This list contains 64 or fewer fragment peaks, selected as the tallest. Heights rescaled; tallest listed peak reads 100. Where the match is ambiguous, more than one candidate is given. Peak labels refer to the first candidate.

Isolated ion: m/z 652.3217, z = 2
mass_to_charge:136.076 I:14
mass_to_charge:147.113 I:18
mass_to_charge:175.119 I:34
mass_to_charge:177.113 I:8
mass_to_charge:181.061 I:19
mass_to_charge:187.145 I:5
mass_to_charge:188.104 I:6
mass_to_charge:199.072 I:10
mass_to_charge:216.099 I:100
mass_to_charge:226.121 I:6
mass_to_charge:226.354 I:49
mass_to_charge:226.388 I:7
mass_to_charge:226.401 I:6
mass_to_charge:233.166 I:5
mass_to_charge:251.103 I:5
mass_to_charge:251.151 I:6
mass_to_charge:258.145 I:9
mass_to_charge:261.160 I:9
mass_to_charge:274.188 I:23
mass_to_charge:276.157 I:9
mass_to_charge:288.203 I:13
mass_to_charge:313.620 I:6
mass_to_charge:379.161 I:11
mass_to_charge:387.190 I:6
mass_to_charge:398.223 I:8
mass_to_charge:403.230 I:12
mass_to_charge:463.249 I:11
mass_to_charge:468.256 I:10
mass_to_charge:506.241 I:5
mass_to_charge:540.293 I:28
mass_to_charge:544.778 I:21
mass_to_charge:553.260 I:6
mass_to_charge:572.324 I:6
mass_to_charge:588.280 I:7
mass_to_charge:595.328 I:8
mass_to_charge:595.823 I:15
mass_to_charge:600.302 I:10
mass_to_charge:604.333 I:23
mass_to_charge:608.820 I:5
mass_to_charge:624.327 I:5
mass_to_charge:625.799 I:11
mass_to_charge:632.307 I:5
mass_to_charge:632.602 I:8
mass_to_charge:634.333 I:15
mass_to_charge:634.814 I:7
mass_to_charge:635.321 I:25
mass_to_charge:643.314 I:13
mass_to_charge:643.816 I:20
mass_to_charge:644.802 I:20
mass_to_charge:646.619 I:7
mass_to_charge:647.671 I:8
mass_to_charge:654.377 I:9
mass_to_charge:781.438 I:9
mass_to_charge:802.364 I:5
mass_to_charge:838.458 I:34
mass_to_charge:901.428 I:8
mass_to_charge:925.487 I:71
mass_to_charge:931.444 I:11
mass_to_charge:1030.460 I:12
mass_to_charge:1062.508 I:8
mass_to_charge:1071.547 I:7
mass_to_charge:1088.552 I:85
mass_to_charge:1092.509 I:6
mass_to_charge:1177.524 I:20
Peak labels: y1 +R (175.12) | y2 +V (274.19) | y3 +E (403.23) | y4 +H (540.29) | y6 +QL (781.44) | y7 +G (838.46) | y8 +S (925.49) | y8²⁺ (463.25) | y9 +Y (1088.55) | y9²⁺ (544.78) | b2 +SQ (216.10) | b3 +Y (379.16) | b8 (901.43) | b9 +E (1030.46) | y10-NH3²⁺ (600.30) | b2-NH3 (199.07) | a2 (188.10) | prec-H2O²⁺ (643.31) | prec-NH3²⁺ (643.82) | internal YS (251.10) | internal LH (251.15) | Imm-Y (136.08)
Likeliest peptide: SQYSGQLHEVR
Assignment confidence: almost certain
Modified residues: none
Monoisotopic mass: 1302.6317 Da
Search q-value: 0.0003
Protein: Oxysterol-binding protein-related protein 10 (OSBPL10, Q9BXB5)
Taxon: Homo sapiens
Precursor neutral mass: 1302.629 Da

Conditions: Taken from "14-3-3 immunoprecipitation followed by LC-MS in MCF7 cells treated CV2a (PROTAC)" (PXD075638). Organism of origin: Homo sapiens. enzyme=trypsin. MS/MS on Orbitrap Exploris 480, fragmentation by HCD.